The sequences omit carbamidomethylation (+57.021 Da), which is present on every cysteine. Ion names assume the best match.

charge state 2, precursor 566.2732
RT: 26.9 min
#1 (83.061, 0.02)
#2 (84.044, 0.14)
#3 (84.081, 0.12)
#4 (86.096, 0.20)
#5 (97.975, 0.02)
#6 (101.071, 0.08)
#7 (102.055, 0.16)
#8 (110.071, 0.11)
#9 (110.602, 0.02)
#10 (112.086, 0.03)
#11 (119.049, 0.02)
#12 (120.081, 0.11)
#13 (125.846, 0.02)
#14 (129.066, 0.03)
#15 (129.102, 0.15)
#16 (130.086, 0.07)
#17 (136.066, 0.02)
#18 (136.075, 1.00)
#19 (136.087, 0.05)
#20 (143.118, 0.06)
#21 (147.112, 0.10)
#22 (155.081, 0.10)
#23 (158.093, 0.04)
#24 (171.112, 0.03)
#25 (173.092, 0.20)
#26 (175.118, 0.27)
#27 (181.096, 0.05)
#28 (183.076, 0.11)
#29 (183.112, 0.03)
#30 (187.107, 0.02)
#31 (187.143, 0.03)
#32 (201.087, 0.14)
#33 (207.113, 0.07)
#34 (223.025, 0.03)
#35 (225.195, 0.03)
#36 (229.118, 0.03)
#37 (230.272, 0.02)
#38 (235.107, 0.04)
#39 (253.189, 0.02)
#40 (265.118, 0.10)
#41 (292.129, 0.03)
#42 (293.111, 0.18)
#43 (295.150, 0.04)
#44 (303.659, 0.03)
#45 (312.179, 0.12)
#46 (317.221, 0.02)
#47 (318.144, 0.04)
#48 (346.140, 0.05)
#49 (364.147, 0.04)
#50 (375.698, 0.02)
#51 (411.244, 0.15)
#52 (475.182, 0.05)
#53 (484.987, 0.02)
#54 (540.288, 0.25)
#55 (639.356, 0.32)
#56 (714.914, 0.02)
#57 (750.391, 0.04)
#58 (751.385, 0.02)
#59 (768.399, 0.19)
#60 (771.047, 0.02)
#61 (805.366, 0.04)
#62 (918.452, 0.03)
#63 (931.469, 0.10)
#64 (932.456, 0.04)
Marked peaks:
ion	m/z
y1+ +R	175.118
y2+ +H	312.179
y3+ +V	411.244
y4+ +E	540.288
y5+ +V	639.356
y6+ +E	768.399
y7+ +Y	931.469
b2+ +EA	201.087
b3+ +Y	364.147
y1-NH3+	158.093
y2-NH3+	295.150
y6-H2O+	750.391
y6-H2O++	375.698
b2-H2O+	183.076
b3-H2O+	346.140
b4-H2O+	475.182
a1+	102.055
a2+	173.092
int. AY-CO	207.113
int. EV	229.118
int. AY	235.107
int. YE-CO	265.118
int. YE	293.111
imm(E-H2O)	84.044
imm(H)	110.071
imm(R-NH3)	112.086
imm(Y)	136.075
Putative peptide: EAYEVEVHR
Assignment confidence: 99%
Calculated monoisotopic mass: 1130.5356 Da; Precursor mass error: -3.3 ppm; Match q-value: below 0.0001; Source protein: Protein O-linked-mannose beta-1,2-N-acetylglucosaminyltransferase 1 (POMGNT1, Q8WZA1); Protein's organism: Homo sapiens; Precursor neutral mass: 1130.532 Da

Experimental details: Species listed for the study: Caenorhabditis elegans and Homo sapiens. Digested with trypsin. Measured on Q Exactive HF (HCD).